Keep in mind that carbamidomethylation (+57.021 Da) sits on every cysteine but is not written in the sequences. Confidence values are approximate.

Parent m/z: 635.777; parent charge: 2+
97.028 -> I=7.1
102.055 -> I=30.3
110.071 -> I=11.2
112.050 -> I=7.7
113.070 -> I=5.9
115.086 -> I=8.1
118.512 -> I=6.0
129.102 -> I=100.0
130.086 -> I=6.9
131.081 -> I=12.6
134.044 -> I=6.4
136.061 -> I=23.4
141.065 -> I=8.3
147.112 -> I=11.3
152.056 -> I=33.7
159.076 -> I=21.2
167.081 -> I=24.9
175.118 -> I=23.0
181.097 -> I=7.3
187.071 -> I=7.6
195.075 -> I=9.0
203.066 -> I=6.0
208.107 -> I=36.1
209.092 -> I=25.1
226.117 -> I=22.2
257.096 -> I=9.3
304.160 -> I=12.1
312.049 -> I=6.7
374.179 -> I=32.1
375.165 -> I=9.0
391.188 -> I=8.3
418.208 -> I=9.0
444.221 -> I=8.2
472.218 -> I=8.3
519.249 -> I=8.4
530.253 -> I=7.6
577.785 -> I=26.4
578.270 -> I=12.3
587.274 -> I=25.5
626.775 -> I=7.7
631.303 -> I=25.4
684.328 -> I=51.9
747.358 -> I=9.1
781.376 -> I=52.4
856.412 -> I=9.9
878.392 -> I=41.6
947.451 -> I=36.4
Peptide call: QPPS[+79.9663]PPGPEER
P(correct): 0.99
Other contenders: none in contention
PTMs: phosphorylation on S4
Chemical formula: C51H80N15O21P
Theoretical neutral mass: 1269.5391 Da
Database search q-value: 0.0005
Neutral mass: 1269.539 Da
Residues the ladder does not order: Q1-P2, P3-S4, P8-E9
Explained peaks: 781.376 (y7); 684.328 (y6); 947.451 (y9-H3PO4); 208.107 (b2-H2O); 102.055 (E immonium); 587.274 (y5); 209.092 (b2-NH3); 175.118 (y1); 226.117 (b2); 304.160 (y2); 391.188 (y7++); 530.253 (y4)

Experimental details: The study's record names Macaca mulatta and Rattus norvegicus. Conditions of this sample: material: dorsolateral prefrontal cortex; time: 19.5 years of age; age group: aged, low tau phosphorylation; extract: heat-stable fraction, TiO2 phosphopeptide enrichment. Proteolysis was carried out with trypsin. Measurements were performed with Q Exactive as the instrument.